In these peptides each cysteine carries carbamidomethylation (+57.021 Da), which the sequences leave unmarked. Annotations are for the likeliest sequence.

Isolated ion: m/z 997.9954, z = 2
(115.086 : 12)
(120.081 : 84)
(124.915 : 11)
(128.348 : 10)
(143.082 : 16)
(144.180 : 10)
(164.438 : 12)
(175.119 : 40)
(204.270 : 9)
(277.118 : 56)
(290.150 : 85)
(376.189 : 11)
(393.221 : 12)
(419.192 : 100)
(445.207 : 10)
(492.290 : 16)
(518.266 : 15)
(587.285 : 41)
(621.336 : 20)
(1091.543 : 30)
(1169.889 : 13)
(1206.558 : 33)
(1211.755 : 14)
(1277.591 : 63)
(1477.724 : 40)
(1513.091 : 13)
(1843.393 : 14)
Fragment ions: 175.12 -> y1; 393.22 -> y3; 492.29 -> y4; 621.34 -> y5; 1091.54 -> y9; 1206.56 -> y10; 1277.59 -> y11; 1477.72 -> y13; 143.08 -> b1; 290.15 -> b2; 419.19 -> b3; 518.27 -> b4; 587.29 -> b5-H2O; 115.09 -> a1; 277.12 -> int FE; 376.19 -> int FEV; 120.08 -> imm. F
Likeliest peptide: (carb)-VFEVSLADLQNDEVAFR - 0.90
Chemical formula: C88H135N23O30; Theoretical neutral mass: 1993.9745 Da; Precursor error: +0.9 ppm; Cleavages seen: 11 of 16; Precursor neutral mass: 1993.976 Da

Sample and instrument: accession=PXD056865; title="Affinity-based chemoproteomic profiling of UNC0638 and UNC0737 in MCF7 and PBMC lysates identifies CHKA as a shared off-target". Organism of origin: Homo sapiens. Sample details: strain: MCF7; material: whole cell lysate; extract: affinity pull-down on immobilised UNC0965 (biotinylated UNC0638). The sample was digested using trypsin. The experiment used Q Exactive as its mass spectrometer. Multiply charged fragments may be listed at their singly charged m/z, since the data were charge-deconvoluted.